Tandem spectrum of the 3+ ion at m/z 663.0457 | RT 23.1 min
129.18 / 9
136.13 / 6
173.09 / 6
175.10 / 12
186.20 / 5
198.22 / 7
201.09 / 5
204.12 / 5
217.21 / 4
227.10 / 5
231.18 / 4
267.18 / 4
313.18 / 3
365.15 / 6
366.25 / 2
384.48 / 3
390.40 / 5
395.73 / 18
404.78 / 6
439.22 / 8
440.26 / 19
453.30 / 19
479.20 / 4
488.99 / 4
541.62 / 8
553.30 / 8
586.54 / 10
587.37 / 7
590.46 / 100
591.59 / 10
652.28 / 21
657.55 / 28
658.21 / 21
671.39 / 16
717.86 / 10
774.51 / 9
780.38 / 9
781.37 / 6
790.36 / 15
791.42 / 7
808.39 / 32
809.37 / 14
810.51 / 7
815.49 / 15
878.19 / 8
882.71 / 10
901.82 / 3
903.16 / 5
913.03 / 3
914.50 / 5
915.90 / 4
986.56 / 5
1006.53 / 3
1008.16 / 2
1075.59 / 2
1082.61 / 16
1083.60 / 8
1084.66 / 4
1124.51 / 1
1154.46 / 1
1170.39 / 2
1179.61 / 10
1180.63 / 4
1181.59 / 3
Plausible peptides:
  SREVAKHPPAVYVLPPAR: 0.99
Modifications: none | Chemical formula: C91H147N27O23 | Calculated monoisotopic mass: 1986.1163 Da | Precursor error: -0.5 ppm | Intensity explained: 61% | Bond coverage: 9 of 17 | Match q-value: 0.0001 | Measured neutral mass: 1986.115 Da
Assigned peaks: {"136.13": "imm(Y)", "175.10": "y1", "227.10": "b2-NH3", "395.73": "b7-H2O²⁺", "404.78": "b7²⁺", "440.26": "y4", "453.30": "b8²⁺", "553.30": "y5", "590.46": "y11²⁺", "652.28": "y6", "671.39": "b6", "717.86": "b13²⁺", "774.51": "b14²⁺", "780.38": "a7", "790.36": "b7-H2O", "808.39": "b7", "809.37": "b7 13C", "815.49": "y7", "914.50": "y8", "1082.61": "y10", "1083.60": "y10 13C", "1179.61": "y11", "1180.63": "y11 13C"}

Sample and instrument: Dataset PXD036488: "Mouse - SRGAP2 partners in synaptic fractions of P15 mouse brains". Material from Mus musculus was analysed. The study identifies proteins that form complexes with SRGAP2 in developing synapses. The sample: strain: Swiss; material: brain synaptic membrane fraction; time: postnatal day 15; extract: co-immunoprecipitation, on-bead tryptic digest. The digest was prepared with trypsin. Fragmentation: HCD; instrument: Orbitrap Fusion. Fragment tolerance: 0.5 m/z.